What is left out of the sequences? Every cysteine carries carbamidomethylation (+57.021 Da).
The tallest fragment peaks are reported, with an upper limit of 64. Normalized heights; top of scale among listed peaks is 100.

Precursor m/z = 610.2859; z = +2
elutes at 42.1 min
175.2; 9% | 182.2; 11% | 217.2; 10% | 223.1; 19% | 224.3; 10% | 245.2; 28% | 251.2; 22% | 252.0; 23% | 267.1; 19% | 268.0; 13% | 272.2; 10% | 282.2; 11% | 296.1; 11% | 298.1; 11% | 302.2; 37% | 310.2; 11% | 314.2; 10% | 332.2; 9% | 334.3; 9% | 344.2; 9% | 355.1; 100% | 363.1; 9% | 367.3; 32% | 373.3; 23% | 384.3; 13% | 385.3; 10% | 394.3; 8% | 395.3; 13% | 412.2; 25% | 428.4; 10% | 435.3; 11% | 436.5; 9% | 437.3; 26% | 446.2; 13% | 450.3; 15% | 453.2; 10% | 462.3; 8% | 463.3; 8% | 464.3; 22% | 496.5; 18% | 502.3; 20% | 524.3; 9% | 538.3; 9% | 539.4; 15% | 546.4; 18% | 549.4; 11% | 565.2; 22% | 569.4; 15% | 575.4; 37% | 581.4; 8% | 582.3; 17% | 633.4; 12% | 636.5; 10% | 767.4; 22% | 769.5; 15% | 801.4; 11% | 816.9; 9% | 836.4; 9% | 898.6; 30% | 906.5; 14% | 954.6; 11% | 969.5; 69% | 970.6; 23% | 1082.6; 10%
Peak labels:
175.2  y1+ +R
363.1  y3+ +TS
450.3  y4+ +S
565.2  y5+ +D
636.5  y6+ +A
767.4  y7+ +M
384.3  y7++
898.6  y8+ +M
969.5  y9+ +A
1082.6  y10+ +I
251.2  b2+ +HI
453.2  b4+ +AM
245.2  y2-NH3+
435.3  b4-H2O+
223.1  a2+
970.6  y9+ iso1
Ranked matches:
  HIAMMADSTSR (confident)
Mods: none; Matched intensity: 29%; Bonds covered: 9 of 10; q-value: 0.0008; Residues the ladder does not order: T9-S10

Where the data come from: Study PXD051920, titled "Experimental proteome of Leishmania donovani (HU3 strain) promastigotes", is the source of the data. Sample species: Leishmania donovani. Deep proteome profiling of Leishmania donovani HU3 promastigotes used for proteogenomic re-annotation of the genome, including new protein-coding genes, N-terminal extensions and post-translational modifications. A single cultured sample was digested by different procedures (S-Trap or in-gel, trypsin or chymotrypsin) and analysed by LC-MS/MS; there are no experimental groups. Sample conditions: strain: HU3; material: promastigote cells; time: mid-logarithmic growth phase; medium: RPMI with 10% fetal bovine serum and hemin. The peptides come from proteins digested with trypsin. Recorded on LTQ Orbitrap Velos. Fragment masses are of low resolution, good to about 0.5 m/z.